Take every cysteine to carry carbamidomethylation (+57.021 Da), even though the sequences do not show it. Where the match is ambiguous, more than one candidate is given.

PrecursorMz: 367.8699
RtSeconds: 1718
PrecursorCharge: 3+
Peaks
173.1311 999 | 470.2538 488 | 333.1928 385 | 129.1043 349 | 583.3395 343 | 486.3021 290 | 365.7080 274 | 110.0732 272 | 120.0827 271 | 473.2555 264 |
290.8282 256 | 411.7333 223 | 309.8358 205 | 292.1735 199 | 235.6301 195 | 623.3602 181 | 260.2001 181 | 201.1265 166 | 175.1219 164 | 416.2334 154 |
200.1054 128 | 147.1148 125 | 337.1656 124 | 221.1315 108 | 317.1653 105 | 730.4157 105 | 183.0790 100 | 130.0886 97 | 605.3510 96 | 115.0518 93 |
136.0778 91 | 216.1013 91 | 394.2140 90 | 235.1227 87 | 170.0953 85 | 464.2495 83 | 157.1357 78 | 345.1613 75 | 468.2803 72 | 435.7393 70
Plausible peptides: {"RGGTFLHSAR": 0.90}
Mods: none
Elemental formula: C47H76N18O13
Theoretical neutral mass: 1100.5839 Da
Share of listed intensity explained: 44%
Cleavages seen: 7 of 9
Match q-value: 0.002
Protein match: ATP-dependent 6-phosphofructokinase (pfkA, A0A1D2KC71)
Location: 63-72
Cleavage: one end was not made by the enzyme
Fragment annotation: y1 (175.1219) | y3 (333.1928) | y4 (470.2538) | y4(2+) (235.6301) | y5 (583.3395) | y5(2+) (292.1735) | y6 (730.4157) | y6(2+) (365.7080) | y7(2+) (416.2334) | y9(2+) (473.2555) | b9(2+) (464.2495) | y8-18(2+) (435.7393) | int GG (115.0518) | int GGT (216.1013) | imm H (110.0732) | imm F (120.0827)

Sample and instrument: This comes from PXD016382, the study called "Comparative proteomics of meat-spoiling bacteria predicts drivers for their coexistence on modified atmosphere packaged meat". Experimental condition: material: bacterial cells; medium: meat simulation medium; time: exponential growth phase. Digestion enzyme: trypsin. Precursors were fragmented using HCD; instrument: Q Exactive HF-X.